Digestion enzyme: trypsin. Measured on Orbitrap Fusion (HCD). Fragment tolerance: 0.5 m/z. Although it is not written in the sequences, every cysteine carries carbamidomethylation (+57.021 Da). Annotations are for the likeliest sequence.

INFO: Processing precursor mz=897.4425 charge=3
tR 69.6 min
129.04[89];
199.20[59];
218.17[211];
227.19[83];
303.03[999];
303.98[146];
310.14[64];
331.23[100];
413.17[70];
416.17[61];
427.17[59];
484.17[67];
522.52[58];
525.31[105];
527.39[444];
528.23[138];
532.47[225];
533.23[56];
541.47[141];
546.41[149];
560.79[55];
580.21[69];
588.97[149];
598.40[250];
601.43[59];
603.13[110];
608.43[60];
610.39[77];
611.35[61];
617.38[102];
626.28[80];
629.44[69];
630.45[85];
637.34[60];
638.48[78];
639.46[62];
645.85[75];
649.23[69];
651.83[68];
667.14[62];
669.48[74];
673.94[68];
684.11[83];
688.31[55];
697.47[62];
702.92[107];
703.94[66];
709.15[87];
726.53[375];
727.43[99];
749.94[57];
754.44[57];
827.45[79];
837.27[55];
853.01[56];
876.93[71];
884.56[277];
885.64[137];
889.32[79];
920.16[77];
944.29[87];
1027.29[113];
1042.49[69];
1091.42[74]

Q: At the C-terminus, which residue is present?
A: The residue is lysine (K).

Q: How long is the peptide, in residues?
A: It has 28 residues.

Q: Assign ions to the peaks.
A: 218.17 [y(2)+ +AK], 331.23 [y(3)+ +I], 527.39 [y(5)+ +PV], 598.40 [y(6)+ +A], 669.48 [y(7)+ +A], 726.53 [y(8)+ +G], 827.45 [y(9)+ +T], 884.56 [y(10)+ +G], 1027.29 [y(22)++], 227.19 [b(2)+ +LL], 413.17 [b(4)+ +EG], 637.34 [b(6)+ +SH], 944.29 [b(8)+ +M(ox)C], 1091.42 [b(9)+ +F], 546.41 [b(9)++], 603.13 [b(10)++ +I], 638.48 [b(11)++ +A], 673.94 [b(12)++ +A], 129.04 [y(1)-H2O+], 199.20 [a(2)+], 528.23 [y(5)+ 13C], 727.43 [y(8)+ 13C], 885.64 [y(10)+ 13C]

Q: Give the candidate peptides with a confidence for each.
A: LLEGSHM(ox)CFIAAGMGGGTGTGAAPVIAK, 0.98

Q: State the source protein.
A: Cell division protein FtsZ (ftsZ, A0A7Y7UPH8, Sphingomonas sanguinis), residues 95 to 122; number of other genes with the same peptide: 1.

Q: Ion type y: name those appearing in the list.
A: y2, y3, y5, y6, y7, y8, y9, y10 and y22.

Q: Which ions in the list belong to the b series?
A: b2, b4, b6, b8, b9, b10, b11 and b12.